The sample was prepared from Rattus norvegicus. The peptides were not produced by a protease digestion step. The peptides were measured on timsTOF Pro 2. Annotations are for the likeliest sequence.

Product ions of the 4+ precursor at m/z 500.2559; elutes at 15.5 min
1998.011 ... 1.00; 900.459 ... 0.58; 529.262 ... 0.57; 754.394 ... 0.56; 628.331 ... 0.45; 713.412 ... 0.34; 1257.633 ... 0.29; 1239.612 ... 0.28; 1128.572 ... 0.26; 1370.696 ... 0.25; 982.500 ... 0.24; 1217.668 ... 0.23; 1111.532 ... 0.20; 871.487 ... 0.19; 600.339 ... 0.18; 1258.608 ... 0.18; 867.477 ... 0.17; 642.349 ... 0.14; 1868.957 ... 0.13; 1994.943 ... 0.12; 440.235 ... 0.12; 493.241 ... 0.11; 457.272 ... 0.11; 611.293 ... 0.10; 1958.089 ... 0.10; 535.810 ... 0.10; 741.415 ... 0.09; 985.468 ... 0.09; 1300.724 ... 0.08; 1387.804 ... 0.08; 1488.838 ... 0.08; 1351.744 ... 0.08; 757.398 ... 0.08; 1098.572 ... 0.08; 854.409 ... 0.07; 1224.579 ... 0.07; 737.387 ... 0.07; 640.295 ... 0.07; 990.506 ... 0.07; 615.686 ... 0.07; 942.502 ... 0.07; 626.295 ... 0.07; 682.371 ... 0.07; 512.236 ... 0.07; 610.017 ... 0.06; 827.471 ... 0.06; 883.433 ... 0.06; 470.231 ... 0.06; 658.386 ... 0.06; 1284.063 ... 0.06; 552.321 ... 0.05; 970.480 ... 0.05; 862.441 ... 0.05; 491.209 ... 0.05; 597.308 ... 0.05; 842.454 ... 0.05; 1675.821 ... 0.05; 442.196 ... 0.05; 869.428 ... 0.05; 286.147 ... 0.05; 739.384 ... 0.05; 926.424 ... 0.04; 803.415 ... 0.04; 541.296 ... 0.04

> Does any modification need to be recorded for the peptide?
No.

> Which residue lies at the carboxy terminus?
Glutamine, i.e. Q.

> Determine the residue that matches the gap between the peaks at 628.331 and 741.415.
It works out to 113.084, which fits leucine or isoleucine (L/I) (residue mass 113.084).

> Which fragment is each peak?
286.15: b2, 440.24: internal PRW, 493.24: b8^2, 512.24: b4-17, 529.26: b4, 541.30: b9-17^2, 600.34: a5, 611.29: b5-17, 626.30: internal PRWEG, 628.33: b5, 741.42: b6, 754.39: internal PRWEGK, 803.42: y6, 862.44: b14^2, 883.43: y7-17, 900.46: y7, 985.47: b8, 1098.57: b9, 1111.53: y9-17, 1128.57: y9, 1239.61: y10-18, 1257.63: y10, 1351.74: b11, 1370.70: y11, 1998.01: precursor

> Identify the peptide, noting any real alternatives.
1. REKDVLEDIPRWEGKQ - 99%

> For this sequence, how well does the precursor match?
theoretical_mz=500.2655; error=-19.3 ppm.

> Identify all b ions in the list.
b2, b4, b5, b6, b8, b9, b11 and b14.